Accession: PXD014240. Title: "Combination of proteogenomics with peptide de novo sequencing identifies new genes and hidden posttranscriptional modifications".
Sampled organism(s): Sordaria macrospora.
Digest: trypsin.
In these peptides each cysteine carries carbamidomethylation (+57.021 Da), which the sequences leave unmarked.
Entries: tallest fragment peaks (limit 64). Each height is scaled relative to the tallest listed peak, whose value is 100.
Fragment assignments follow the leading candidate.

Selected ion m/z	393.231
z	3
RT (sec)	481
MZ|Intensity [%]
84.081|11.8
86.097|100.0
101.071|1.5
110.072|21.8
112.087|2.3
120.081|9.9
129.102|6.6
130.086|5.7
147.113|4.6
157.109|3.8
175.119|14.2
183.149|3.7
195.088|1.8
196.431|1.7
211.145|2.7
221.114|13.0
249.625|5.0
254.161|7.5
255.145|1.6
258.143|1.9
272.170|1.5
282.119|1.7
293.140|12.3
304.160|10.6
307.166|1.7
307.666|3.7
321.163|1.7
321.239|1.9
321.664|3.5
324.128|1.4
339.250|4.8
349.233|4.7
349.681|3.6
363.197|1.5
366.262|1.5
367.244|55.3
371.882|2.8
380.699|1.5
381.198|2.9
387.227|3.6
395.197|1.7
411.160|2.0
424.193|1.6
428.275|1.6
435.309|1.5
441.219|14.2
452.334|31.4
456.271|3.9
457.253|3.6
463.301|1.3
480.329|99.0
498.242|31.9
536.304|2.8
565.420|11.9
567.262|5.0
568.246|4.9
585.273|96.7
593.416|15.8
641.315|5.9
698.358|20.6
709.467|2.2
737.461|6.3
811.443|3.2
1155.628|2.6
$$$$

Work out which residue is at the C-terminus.
R, that is, arginine.

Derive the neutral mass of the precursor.
1176.671 Da, i.e. (m/z − 1.00728) × 3.

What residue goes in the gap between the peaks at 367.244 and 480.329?
The gap amounts to 113.085; the matching residue is leucine or isoleucine (L/I) at residue mass 113.084.

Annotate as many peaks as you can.
175.12  y1+
304.16  y2+
441.22  y3+
221.11  y3++
498.24  y4+
249.63  y4++
585.27  y5+
293.14  y5++
698.36  y6+
349.68  y6++
811.44  y7+
254.16  b2+
367.24  b3+
480.33  b4+
593.42  b5+
737.46  b7+
157.11  y1-H2O+
424.19  y3-NH3+
567.26  y5-H2O+
568.25  y5-NH3+
349.23  b3-H2O+
463.30  b4-NH3+
339.25  a3+
452.33  a4+
565.42  a5+
709.47  a7+
387.23  parent-H2O+++
183.15  int PI-CO
195.09  int GH
211.15  int PI
258.14  int LSG
282.12  int SGH
324.13  int GHE
411.16  int SGHE
86.10  L/I immonium
110.07  H immonium
112.09  R-NH3 immonium

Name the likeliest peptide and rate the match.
{"RPILLSGHER": "99%"}